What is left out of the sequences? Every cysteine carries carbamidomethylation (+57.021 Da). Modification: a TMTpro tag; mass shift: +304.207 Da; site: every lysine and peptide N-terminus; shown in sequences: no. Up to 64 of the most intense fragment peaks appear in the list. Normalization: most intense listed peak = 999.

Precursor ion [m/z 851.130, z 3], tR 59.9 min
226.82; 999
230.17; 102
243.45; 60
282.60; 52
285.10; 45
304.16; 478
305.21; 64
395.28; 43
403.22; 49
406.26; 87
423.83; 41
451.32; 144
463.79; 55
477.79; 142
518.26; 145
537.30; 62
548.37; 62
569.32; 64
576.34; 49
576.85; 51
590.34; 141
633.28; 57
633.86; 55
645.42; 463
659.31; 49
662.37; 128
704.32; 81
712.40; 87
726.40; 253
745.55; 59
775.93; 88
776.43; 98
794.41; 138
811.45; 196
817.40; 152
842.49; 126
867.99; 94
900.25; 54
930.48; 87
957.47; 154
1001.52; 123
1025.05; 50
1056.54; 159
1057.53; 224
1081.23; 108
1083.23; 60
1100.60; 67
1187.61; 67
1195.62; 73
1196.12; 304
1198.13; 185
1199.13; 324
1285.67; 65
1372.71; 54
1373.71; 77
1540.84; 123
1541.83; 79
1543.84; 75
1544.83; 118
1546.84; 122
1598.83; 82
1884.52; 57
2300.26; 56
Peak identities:
y2+ 304.16
cleaved tag 305.21
b3++ 477.79
y4+ 518.26
b5++ 590.34
y5+ 633.28
b6++ 633.86
b7++ 662.37
y6+ 704.32
b8++ 726.40
b9++ 775.93
b9++ M+1 776.43
b10++ 811.45
y7+ 817.40
b11++ 867.99
y8+ 930.48
y9+ 1001.52
y12+ 1285.67
y13+ 1372.71
y13+ M+1 1373.71
Candidate: KGCPQSGQVAIIADVDER
Estimated probability: 0.99
Other candidates: none in contention
Elemental formula: C96[13C]14H185N27[15N]4O35S; Intensity explained: 32%; Bonds covered: 12 of 17; Residues the ladder does not order: K1-C3, P4-Q5, V15-D16, E17-R18

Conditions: Digestion of the proteins employed trypsin. Acquisition was done on Orbitrap Fusion Lumos.